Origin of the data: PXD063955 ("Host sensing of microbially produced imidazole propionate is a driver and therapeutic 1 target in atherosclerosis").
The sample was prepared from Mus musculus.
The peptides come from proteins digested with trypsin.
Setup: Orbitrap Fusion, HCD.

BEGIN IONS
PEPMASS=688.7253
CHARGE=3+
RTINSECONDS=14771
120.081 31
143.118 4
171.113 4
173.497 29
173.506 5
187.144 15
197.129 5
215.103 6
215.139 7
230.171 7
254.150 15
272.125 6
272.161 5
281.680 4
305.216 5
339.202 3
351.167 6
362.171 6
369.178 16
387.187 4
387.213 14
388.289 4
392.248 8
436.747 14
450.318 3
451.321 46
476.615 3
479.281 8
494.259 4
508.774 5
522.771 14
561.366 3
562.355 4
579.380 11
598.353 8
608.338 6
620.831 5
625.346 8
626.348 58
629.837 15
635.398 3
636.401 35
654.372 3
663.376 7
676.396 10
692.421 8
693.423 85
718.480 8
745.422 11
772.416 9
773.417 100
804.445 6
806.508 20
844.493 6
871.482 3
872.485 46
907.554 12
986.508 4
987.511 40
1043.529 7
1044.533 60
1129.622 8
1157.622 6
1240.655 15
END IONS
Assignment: [+304.2071]-SSFFVN[+0.9840]GLTLGGQK[+304.2071] (confident, 99%)
Calculated mass: 2063.1548 Da
Precursor error: -0.4 ppm
Intensity explained: 77%
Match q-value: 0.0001
Observed mass: 2063.154 Da
Stretches of unproven order: none
Ion assignments:
773.42 b4+
693.42 y4+
1044.53 b7+
626.35 b3+
451.32 y1+
872.49 b5+
987.51 b6+
636.40 y3+
120.08 imm. F
806.51 y5+
1240.66 b9-H2O+
187.14 int. LT-CO
254.15 int. GLT-H2O
907.55 y6+
579.38 y2+
745.42 a4+
676.40 y4-NH3+
598.35 a3+
479.28 b2+
1129.62 a8+
392.25 b1+
215.14 int. LT
608.34 b3-H2O+
272.13 int. VN[+0.9840]G
362.17 int. FVN[+0.9840]
215.10 int. VN[+0.9840]
1157.62 b8+
844.49 a5+
305.22 whole tag
272.16 int. GLT
197.13 int. LT-H2O
171.11 int. GL
562.36 y2-NH3+
143.12 int. GL-CO
387.19 int. N[+0.9840]GLT
281.68 y2-NH3++
561.37 y2-H2O+